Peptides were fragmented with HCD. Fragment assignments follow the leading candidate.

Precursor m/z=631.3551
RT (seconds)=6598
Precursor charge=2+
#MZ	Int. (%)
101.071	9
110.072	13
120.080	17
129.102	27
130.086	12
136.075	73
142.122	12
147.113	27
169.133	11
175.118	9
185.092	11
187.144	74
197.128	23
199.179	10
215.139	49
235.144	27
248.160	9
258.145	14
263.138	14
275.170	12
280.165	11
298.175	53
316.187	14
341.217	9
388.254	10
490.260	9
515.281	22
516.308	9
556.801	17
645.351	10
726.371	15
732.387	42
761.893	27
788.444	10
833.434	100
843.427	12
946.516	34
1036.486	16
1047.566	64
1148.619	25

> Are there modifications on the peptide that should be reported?
No reportable modification.

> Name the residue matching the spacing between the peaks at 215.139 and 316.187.
Measured gap 101.048 versus residue mass 101.048: a match to threonine (T).

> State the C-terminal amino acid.
K (lysine).

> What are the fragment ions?
147.11 is y1 +K, 275.17 is y2 +Q, 388.25 is y3 +I, 516.31 is y4 +Q, 645.35 is y5 +E, 732.39 is y6 +S, 833.43 is y7 +T, 946.52 is y8 +L, 1047.57 is y9 +T, 1148.62 is y10 +T, 215.14 is b2 +IT, 316.19 is b3 +T, 129.10 is y1-18, 130.09 is y1-17, 258.15 is y2-17, 515.28 is y9-18^2, 197.13 is b2-18, 298.18 is b3-18, 187.14 is a2, 101.07 is immonium Q

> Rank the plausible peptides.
{"ITTLTSEQIQK": 0.99}

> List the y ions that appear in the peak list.
y1, y2, y3, y4, y5, y6, y7, y8, y9 and y10.